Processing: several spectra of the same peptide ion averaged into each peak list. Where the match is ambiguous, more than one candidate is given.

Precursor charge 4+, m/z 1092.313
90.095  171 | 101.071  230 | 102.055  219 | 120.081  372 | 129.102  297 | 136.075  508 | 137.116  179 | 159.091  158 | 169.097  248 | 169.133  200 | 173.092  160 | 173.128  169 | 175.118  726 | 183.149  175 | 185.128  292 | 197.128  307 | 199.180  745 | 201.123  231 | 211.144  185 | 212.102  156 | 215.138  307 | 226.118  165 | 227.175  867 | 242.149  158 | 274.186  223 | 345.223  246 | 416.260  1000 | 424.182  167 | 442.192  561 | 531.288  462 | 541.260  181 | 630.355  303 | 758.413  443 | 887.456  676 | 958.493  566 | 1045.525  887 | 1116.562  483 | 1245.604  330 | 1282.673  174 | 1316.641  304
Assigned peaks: y1 (175.118), y2 (274.186), y3 (345.223), y4 (416.260), y5 (531.288), y6 (630.355), y7 (758.413), y8 (887.456), y9 (958.493), y10 (1045.525), y11 (1116.562), y12 (1245.604), y13 (1316.641), b2 (227.175), a2 (199.180), int. PA (169.097), int. PV-CO (169.133), int. AT (173.092), int. IA (185.128), int. PV (197.128), int. NP (212.102), int. QP (226.118), int. AAV (242.149), int. PATGD (442.192), int. PATGDV (541.260), imm Q (101.071), imm E (102.055), imm Y (136.075)
Candidate peptides: {"LLIN(+0.98)GELVSGEGEKQPVYNPATGDVLLEIAEASAEQVN(+0.98)AAVR": "leaning, 75%", "LLINGELVSGEGEKQPVYN(+0.98)PATGDVLLEIAEASAEQVN(+0.98)AAVR": "doubtful, 15%"}

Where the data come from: Species: Escherichia coli. Which fragmentation method? HCD.